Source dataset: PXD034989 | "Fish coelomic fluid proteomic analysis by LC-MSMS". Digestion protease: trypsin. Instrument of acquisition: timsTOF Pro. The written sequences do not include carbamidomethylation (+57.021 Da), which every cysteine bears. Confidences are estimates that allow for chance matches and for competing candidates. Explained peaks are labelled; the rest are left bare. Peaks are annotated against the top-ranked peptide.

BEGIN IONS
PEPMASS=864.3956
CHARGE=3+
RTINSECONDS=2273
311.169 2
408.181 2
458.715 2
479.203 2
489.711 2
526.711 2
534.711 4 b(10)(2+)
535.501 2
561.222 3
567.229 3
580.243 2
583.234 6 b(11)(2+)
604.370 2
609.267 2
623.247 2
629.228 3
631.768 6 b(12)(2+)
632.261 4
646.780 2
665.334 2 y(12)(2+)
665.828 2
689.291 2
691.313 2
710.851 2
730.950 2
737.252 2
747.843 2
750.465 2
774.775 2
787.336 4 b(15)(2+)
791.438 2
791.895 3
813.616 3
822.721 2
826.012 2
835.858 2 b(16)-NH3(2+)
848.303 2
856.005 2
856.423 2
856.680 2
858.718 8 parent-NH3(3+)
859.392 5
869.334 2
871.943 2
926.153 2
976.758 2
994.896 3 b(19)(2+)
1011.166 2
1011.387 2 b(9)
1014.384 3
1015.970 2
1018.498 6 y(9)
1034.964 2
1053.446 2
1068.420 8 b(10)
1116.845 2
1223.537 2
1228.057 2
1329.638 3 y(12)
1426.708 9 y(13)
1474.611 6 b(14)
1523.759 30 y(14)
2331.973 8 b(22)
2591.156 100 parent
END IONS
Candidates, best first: {"HTEGHTTSCGPPPDVNDADTIELK": "probable"}
PTMs: only the fixed ones | Chemical formula: C107H167N31O42S | Theoretical neutral mass: 2590.1606 Da | Precursor error: +1.7 ppm | Explained intensity: 68% | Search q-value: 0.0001 | Protein: Complement system-related protein CFH3 (A0A5Q2U827) | Protein positions: 156-179 | Measured neutral mass: 2590.165 Da | Order not shown by the fragments: H1-C9, P13-D14, N16-D19, T20-E22, L23-K24